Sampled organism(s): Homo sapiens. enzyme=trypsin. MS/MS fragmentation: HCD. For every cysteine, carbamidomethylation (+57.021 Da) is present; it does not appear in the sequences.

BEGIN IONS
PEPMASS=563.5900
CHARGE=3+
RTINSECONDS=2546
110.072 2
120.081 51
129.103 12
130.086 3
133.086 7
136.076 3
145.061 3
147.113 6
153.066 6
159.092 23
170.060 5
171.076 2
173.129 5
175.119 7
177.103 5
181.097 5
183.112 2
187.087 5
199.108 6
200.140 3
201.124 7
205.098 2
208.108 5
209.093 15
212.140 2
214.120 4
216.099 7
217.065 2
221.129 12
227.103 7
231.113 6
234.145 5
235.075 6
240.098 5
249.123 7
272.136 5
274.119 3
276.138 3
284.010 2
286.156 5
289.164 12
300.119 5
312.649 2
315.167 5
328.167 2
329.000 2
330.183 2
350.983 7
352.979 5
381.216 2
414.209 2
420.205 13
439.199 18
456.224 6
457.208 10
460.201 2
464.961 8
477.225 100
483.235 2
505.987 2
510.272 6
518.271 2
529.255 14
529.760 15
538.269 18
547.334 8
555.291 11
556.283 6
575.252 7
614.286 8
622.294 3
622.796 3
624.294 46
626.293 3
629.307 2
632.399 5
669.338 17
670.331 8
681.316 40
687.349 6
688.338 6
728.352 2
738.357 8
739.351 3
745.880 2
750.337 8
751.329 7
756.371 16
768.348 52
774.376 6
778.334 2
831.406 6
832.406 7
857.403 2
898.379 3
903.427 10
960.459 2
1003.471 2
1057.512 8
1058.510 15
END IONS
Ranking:
#1 QPFTVNSM(ox)SGFGMNR | secure, 99%
Mods: oxidation on M8; Error: +2.1 ppm; Residues the ladder does not order: Q1-N6
Peak annotations: imm. F (120.081); internal SG (145.061); internal TV-CO (173.129); y1 (175.119); internal GF-CO (177.103); internal TV-H2O (183.112); internal TV (201.124); internal GF (205.098); b2-H2O (208.108); b2-NH3 (209.093); internal VN (214.120); internal SM(ox)-H2O (217.065); internal FT-CO (221.129); internal FT-H2O (231.113); internal SM(ox) (235.075); internal FT (249.123); y2-NH3 (272.136); y2 (289.164); y5++ (312.649); internal TVN (315.167); y3 (420.205); b4-H2O (456.224); b4-NH3 (457.208); y4-NH3 (460.201); y4 (477.225); b5-H2O (555.291); b5-NH3 (556.283); y5 (624.294); b6-H2O (669.338); y6 (681.316); b6 (687.349); y7-H2O (750.337); b7-H2O (756.371); y7 (768.348); b7 (774.376)